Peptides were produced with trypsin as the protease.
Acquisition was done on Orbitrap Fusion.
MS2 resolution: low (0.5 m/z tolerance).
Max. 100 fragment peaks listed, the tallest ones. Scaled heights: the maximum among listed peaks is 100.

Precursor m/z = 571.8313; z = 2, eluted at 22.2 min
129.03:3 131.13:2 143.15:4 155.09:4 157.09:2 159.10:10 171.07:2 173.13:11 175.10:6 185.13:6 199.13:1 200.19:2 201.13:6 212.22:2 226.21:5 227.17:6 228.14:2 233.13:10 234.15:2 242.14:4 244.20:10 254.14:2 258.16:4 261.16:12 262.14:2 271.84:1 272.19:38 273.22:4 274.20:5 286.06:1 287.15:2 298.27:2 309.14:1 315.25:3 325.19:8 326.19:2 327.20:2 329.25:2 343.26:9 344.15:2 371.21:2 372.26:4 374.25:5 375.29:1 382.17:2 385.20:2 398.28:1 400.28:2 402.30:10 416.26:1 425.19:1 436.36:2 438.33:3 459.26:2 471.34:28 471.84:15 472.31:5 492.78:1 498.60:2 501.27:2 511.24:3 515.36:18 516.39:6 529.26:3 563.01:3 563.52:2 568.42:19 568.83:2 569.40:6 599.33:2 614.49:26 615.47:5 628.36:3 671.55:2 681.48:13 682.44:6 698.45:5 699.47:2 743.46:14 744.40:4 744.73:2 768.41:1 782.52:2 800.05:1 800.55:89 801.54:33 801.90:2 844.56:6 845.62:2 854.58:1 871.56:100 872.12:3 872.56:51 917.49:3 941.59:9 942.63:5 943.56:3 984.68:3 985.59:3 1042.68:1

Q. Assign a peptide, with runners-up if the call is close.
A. TGIAGEVIQVR (near certain)

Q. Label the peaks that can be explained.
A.
- y1, 175.10
- y2, 274.20
- y3, 402.30
- y4, 515.36
- y5, 614.49
- y6, 743.46
- y7, 800.55
- y8, 871.56
- y9, 984.68
- b2, 159.10
- b3, 272.19
- b4, 343.26
- b6, 529.26
- b7, 628.36
- y1-H2O, 157.09
- y7-H2O, 782.52
- b4-H2O, 325.19
- b6-H2O, 511.24
- a3, 244.20
- a4, 315.25
- a6, 501.27
- y4 M+1, 516.39
- y5 M+1, 615.47
- y6 M+1, 744.40
- y7 M+1, 801.54

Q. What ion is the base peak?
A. The peak at m/z 871.56 is assigned to y8, which represents the last 8 residues (AGEVIQVR), charge 1+.

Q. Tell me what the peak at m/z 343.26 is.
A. That's b4 at m/z 343.26, in other words the first 4 residues (TGIA), charge 1+.